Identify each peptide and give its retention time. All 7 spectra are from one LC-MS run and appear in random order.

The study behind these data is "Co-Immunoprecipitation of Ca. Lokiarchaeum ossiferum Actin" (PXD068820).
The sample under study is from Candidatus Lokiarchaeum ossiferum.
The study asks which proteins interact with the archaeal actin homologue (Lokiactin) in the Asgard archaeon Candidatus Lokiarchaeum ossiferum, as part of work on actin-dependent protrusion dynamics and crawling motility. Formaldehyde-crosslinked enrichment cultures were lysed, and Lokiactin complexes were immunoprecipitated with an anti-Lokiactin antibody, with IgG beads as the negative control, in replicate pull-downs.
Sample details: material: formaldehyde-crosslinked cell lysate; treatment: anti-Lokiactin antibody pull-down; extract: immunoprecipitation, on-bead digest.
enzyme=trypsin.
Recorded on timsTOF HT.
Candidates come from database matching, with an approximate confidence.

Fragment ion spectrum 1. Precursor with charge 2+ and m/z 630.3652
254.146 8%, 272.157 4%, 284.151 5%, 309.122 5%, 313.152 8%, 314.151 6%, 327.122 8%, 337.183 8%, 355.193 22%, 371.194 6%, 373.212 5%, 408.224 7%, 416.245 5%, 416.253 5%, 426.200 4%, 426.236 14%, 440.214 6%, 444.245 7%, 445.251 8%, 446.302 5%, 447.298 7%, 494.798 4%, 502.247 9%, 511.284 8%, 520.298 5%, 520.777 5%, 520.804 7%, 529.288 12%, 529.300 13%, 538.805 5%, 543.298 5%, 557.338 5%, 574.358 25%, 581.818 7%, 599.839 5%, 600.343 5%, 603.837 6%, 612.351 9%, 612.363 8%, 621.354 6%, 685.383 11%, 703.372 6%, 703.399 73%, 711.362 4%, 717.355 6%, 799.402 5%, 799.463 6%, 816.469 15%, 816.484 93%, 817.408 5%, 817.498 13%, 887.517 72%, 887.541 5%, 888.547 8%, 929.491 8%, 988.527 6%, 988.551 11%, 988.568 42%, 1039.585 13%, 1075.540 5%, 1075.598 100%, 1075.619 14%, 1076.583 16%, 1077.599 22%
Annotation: b3-H2O = 254.146; b3 = 272.157; b4-H2O = 355.193; internal-IEQ = 371.194; b4 = 373.212; a5 = 416.253; b5-H2O = 426.236; b5 = 444.245; y4 = 446.302; y10-H2O^2 = 529.300; b6 = 557.338; y5 = 574.358; parent-H2O^2 = 621.354; y6-H2O = 685.383; y6 = 703.399; y7-NH3 = 799.463; y7 = 816.484; y8 = 887.517; y9 = 988.568; y10 = 1075.598
Hits:
1) ALSTAIEQSVLK [0.99]
Retention time: 43.4 min

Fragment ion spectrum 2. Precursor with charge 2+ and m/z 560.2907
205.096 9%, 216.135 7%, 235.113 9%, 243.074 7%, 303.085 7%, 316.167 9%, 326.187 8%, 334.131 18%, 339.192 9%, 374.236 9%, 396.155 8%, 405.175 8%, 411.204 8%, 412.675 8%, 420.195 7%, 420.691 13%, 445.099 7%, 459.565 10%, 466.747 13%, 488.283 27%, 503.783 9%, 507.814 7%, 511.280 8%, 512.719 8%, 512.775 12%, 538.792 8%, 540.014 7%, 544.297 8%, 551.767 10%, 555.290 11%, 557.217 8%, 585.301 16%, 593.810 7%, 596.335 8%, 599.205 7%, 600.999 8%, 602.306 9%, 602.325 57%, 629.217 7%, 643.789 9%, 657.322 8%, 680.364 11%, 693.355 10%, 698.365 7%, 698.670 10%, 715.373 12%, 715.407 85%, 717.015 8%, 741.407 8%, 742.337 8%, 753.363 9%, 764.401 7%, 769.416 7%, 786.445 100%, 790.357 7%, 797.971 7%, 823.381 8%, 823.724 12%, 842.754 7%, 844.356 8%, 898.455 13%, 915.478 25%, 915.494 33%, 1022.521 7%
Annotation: b2 = 205.096; y3 = 374.236; b4 = 405.175; y4 = 488.283; y5-NH3 = 585.301; y5 = 602.325; y6 = 715.407; y7-NH3 = 769.416; y7 = 786.445; y8-NH3 = 898.455; y8 = 915.494
Hits:
1) GFEAINNNLK [0.99]
Retention time: 33.0 min

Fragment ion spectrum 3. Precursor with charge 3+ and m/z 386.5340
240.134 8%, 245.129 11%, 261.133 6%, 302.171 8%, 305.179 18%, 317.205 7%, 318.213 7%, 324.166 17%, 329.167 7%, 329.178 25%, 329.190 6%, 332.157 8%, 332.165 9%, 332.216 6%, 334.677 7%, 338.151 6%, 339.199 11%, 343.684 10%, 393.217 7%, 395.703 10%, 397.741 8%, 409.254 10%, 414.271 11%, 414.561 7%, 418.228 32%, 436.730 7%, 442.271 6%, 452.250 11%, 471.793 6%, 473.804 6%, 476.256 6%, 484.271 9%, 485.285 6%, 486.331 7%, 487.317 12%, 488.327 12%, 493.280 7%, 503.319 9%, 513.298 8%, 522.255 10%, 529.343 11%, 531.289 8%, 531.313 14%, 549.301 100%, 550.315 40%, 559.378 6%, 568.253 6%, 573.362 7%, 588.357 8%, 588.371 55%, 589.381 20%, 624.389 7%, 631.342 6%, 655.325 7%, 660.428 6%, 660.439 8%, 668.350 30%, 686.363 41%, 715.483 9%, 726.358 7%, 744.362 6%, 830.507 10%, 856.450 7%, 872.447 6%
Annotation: y3 = 305.179; internal-SVH = 324.166; internal-PFS = 332.157; y6-H2O^2 = 334.677; y6^2 = 343.684; y7^2 = 393.217; y8^2 = 436.730; y4 = 452.250; y9-H2O^2 = 484.271; y9^2 = 493.280; y5-H2O = 531.289; y5 = 549.301; y6-H2O = 668.350; y6 = 686.363; y8 = 872.447
Hits:
1) DGLSVHPFSAK [0.99]
Retention time: 34.2 min

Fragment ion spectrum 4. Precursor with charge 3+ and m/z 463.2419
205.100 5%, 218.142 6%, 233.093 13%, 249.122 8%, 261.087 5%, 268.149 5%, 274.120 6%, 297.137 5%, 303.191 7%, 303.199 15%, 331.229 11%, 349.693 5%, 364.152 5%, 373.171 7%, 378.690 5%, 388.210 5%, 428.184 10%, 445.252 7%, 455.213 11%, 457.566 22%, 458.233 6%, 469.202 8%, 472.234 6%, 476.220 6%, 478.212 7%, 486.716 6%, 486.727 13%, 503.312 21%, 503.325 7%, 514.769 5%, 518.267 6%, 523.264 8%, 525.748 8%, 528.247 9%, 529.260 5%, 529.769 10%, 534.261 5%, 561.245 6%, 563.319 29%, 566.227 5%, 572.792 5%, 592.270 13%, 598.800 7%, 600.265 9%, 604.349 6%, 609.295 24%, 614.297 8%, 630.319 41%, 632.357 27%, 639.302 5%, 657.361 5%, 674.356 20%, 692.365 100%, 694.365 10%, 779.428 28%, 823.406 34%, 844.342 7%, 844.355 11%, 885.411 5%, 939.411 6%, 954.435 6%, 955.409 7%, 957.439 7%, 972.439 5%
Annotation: y3 = 303.199; b6^2 = 378.690; b4-NH3 = 455.213; parent-NH3^3 = 457.566; b4 = 472.234; b8-NH3^2 = 478.212; b8^2 = 486.727; y5 = 503.325; y9^2 = 523.264; b9-H2O^2 = 534.261; b5-NH3 = 592.270; b5 = 609.295; y11^2 = 630.319; y6 = 632.357; parent^2 = 694.365; y7 = 779.428; b7 = 885.411; b8-H2O = 954.435; b8-NH3 = 955.409; b8 = 972.439
Hits:
1) KDVEHFESIVGK [0.99]
Retention time: 29.6 min

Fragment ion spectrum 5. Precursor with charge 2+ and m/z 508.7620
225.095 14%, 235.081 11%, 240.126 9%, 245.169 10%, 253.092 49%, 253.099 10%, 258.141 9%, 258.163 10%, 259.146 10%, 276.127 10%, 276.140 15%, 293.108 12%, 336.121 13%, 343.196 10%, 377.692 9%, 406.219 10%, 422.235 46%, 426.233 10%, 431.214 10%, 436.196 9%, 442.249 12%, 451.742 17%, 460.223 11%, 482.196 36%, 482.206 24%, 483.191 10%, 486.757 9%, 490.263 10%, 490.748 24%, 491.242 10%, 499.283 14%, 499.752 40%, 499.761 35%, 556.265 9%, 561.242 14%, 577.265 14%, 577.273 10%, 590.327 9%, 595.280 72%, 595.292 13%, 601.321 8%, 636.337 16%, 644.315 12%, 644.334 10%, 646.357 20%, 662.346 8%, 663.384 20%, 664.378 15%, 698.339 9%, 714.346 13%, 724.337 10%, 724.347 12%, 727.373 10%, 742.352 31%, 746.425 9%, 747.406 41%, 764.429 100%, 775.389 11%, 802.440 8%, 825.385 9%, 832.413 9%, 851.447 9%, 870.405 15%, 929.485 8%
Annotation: a2 = 225.095; b2-H2O = 235.081; b2 = 253.092; y2-NH3 = 258.141; internal-TQL = 343.196; y3 = 422.235; y7-H2O^2 = 442.249; b4 = 482.196; internal-TQLF = 490.263; parent-H2O^2 = 499.752; b5-H2O = 577.273; b5 = 595.280; y5-NH3 = 646.357; y5 = 663.384; b6-H2O = 724.337; b6 = 742.352; y6-H2O = 746.425; y6-NH3 = 747.406; y6 = 764.429; b7 = 870.405
Hits:
1) DHTQLFQK [0.99]
Retention time: 23.3 min

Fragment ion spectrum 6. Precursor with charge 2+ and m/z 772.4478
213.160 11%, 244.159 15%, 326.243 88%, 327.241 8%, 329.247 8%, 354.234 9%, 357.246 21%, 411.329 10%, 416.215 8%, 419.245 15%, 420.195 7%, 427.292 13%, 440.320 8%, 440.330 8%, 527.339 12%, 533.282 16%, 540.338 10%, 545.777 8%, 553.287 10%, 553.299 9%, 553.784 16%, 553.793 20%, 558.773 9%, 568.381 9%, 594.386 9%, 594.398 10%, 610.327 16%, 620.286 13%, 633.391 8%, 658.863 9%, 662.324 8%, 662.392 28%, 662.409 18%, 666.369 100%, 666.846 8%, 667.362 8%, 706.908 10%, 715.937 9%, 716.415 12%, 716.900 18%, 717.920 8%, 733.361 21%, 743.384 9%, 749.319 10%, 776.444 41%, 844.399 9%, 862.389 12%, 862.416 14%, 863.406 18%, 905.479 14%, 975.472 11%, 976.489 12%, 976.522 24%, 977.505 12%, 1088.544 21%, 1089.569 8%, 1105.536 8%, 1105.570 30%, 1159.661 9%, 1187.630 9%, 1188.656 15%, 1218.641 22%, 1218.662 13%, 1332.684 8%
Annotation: b2 = 213.160; b3 = 326.243; y3 = 357.246; y10^2 = 553.287; b5 = 568.381; y6 = 662.392; y12^2 = 666.369; y13-H2O^2 = 706.908; y7 = 776.444; y8 = 905.479; y9 = 976.522; y10-NH3 = 1088.544; y10 = 1105.570; b11 = 1187.630; y11 = 1218.641
Hits:
1) IVLLEAENPAHIPK [0.99]
Retention time: 42.3 min

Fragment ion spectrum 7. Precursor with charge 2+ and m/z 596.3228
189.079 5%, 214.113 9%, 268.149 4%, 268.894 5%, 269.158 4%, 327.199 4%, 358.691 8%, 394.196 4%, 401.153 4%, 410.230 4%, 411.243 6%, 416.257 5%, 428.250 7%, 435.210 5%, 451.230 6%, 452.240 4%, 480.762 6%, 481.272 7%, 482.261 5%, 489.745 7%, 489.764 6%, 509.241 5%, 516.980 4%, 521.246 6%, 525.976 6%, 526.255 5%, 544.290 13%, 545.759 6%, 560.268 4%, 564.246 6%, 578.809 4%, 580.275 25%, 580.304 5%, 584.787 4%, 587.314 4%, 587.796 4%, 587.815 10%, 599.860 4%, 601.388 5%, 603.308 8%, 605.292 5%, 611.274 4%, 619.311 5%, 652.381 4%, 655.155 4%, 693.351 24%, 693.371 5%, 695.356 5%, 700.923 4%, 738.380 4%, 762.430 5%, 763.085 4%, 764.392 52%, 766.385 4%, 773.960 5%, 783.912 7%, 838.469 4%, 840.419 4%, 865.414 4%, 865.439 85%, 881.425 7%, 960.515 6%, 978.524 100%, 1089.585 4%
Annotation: b3 = 327.199; b4 = 428.250; y3 = 451.230; y8-H2O^2 = 480.762; b5-H2O = 481.272; b5-NH3 = 482.261; y8^2 = 489.764; y4 = 580.275; parent-H2O^2 = 587.314; parent-NH3^2 = 587.815; y5 = 693.351; y6 = 764.392; y7 = 865.439; y8-H2O = 960.515; y8 = 978.524
Hits:
1) NVLTAIEFER [0.99]
Retention time: 47.9 min